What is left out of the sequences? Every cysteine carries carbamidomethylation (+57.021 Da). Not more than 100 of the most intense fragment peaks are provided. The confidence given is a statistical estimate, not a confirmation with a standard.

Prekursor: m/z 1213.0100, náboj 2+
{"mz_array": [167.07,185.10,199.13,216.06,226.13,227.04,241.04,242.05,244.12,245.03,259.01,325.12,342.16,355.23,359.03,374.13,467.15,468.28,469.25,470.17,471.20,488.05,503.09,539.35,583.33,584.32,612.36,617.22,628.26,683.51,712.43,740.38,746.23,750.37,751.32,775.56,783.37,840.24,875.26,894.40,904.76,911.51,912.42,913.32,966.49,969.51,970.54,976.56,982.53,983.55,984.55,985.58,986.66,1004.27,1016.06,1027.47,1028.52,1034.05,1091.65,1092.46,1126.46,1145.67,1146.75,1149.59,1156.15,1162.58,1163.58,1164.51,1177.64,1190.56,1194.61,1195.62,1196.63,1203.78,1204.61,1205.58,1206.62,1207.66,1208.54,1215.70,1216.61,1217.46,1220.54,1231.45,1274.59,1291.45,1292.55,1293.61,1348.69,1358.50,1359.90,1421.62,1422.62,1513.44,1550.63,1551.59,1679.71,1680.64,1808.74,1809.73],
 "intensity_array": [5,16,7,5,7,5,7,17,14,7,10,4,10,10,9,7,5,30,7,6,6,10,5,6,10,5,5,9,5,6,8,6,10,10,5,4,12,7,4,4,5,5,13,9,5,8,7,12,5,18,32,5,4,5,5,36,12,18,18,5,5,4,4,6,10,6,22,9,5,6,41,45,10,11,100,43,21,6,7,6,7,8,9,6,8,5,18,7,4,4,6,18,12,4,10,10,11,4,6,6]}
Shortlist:
  NEDEEEEEEEK(+8)DEAEDLLGR(+10): secure
PTMs: a heavy SILAC label on K11 and a heavy SILAC label on R20; Precursor error: -0.0 ppm; Cleavages seen: 19 of 19; Protein match: FACT complex subunit SPT16 (SUPT16H, Q9Y5B9); Position in protein: 434-453
Annotated peaks: 167.07 = y1-H2O+, 185.10 = y1+, 216.06 = a2+, 226.13 = b2-H2O+, 242.05 = y2+, 244.12 = b2+, 342.16 = b3-NH3+, 355.23 = y3+, 359.03 = b3+, 468.28 = y4+, 469.25 = y4+ 13C, 471.20 = b4-NH3+, 488.05 = b4+, 583.33 = y5+, 584.32 = y5+ 13C, 617.22 = b5+, 712.43 = y6+, 746.23 = b6+, 783.37 = y7+, 875.26 = b7+, 894.40 = y8-H2O+, 912.42 = y8+, 913.32 = y8+ 13C, 969.51 = y16++, 1004.27 = b8+, 1027.47 = y9+, 1028.52 = y9+ 13C, 1034.05 = y17++, 1091.65 = y18++, 1145.67 = y10-H2O+, 1156.15 = y19++, 1163.58 = y10+, 1164.51 = y10+ 13C, 1203.78 = precursor-H2O++, 1274.59 = y11-H2O+, 1292.55 = y11+, 1293.61 = y11+ 13C, 1421.62 = y12+, 1422.62 = y12+ 13C, 1513.44 = b12+, 1550.63 = y13+, 1551.59 = y13+ 13C, 1679.71 = y14+, 1680.64 = y14+ 13C, 1808.74 = y15+, 1809.73 = y15+ 13C

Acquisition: Organism: Homo sapiens. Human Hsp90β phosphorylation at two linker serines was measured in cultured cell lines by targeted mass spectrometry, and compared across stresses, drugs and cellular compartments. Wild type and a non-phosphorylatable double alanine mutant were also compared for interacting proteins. The data come from Orbitrap Fusion. Fragment tolerance: 0.5 m/z.